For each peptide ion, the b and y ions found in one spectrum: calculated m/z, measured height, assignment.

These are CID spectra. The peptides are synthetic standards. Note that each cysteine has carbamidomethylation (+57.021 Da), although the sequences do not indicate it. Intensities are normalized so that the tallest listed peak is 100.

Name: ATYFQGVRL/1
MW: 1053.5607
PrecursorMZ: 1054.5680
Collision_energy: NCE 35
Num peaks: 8
572.352 6 y5
611.282 6 b5
668.304 12 b6
719.420 12 y6
767.372 12 b7
882.483 25 y7
923.473 100 b8
983.531 6 y8

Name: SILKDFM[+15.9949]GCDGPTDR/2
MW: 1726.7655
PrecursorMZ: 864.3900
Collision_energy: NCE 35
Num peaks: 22
314.207 3 b3
442.302 1 b4
488.246 4 y4
545.268 100 y5
557.329 12 b5
643.742 1 y11^2
660.295 5 y6
704.398 5 b6
707.790 26 y12^2
764.332 42 y13^2
820.325 9 y7
851.433 5 b7
877.347 17 y8
1024.382 11 y9
1068.485 3 b9
1171.451 21 y10
1183.512 74 b10
1240.534 4 b11
1286.478 37 y11
1414.573 5 y12
1527.657 1 y13
1553.661 13 b14

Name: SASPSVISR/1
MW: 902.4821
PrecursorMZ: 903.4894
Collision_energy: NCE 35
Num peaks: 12
262.151 6 y2
343.161 7 b4
375.235 16 y3
430.193 6 b5
474.303 23 y4
529.262 30 b6
561.336 10 y5
642.346 29 b7
658.388 100 y6
729.378 7 b8
745.420 40 y7
816.457 7 y8

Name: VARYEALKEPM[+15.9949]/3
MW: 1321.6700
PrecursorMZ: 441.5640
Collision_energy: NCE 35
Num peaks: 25
166.053 7 y1
171.113 5 b2
245.642 5 b4^2
260.625 2 y4^2
263.106 19 y2
310.164 23 b5^2
317.167 30 y5^2
327.214 5 b3
345.682 33 b6^2
352.686 23 y6^2
392.149 9 y3
402.224 28 b7^2
417.207 5 y7^2
466.272 7 b8^2
490.277 7 b4
520.244 81 y4
530.793 53 b9^2
576.790 58 y9^2
579.319 30 b10^2
612.308 100 y10^2
619.320 21 b5
633.328 42 y5
690.357 33 b6
704.365 30 y6
803.441 7 b7

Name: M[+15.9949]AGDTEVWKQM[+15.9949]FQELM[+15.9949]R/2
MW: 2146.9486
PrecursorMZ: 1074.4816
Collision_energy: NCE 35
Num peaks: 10
839.408 17 y6
879.421 100 y13^2
906.366 17 b8
965.445 33 y15^2
986.443 33 y7
1000.964 17 y16^2
1034.461 67 b9
1114.502 67 y8
1242.597 33 y9
1428.676 50 y10

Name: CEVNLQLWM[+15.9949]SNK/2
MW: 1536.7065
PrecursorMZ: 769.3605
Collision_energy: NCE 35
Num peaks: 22
261.156 3 y2
290.081 19 b2
348.188 19 y3
389.149 33 b3
461.726 1 y7^2
495.223 55 y4
503.192 14 b4
575.290 3 y9^2
616.276 44 b5
624.824 7 y10^2
681.302 100 y5
744.334 32 b6
794.387 70 y6
857.419 29 b7
922.445 87 y7
1035.529 40 y8
1043.498 27 b8
1149.572 75 y9
1190.533 22 b9
1248.641 40 y10
1277.565 8 b10
1391.608 10 b11

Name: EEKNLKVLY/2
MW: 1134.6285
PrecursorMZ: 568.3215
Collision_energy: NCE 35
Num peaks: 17
182.081 5 y1
295.165 7 y2
318.210 3 y5^2
387.187 100 b3
394.234 1 y3
421.243 2 b7^2
439.279 7 y7^2
477.785 17 b8^2
503.800 11 y8^2
522.329 5 y4
614.314 2 b5
635.413 1 y5
742.409 2 b6
749.456 3 y6
841.478 4 b7
877.551 1 y7
954.562 5 b8

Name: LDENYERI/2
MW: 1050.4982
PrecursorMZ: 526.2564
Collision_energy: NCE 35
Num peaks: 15
229.118 57 b2
288.203 51 y2
358.161 19 b3
412.201 15 y6^2
417.246 83 y3
460.709 69 b7^2
469.714 23 y7^2
472.204 20 b4
580.309 42 y4
635.267 17 b5
694.352 51 y5
764.310 10 b6
823.394 100 y6
920.411 9 b7
938.421 24 y7

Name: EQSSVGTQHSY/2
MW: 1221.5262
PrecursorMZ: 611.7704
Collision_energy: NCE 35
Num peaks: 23
182.081 1 y1
258.108 1 b2
269.113 3 y2
345.140 5 b3
396.188 6 y7^2
406.172 9 y3
432.173 6 b4
477.717 3 b9^2
483.220 2 y9^2
521.233 30 b10^2
531.241 19 b5
534.231 7 y4
547.249 5 y10^2
588.262 6 b6
635.278 14 y5
689.310 3 b7
692.300 100 y6
791.368 16 y7
817.369 3 b8
878.400 22 y8
954.428 4 b9
965.432 3 y9
1041.460 2 b10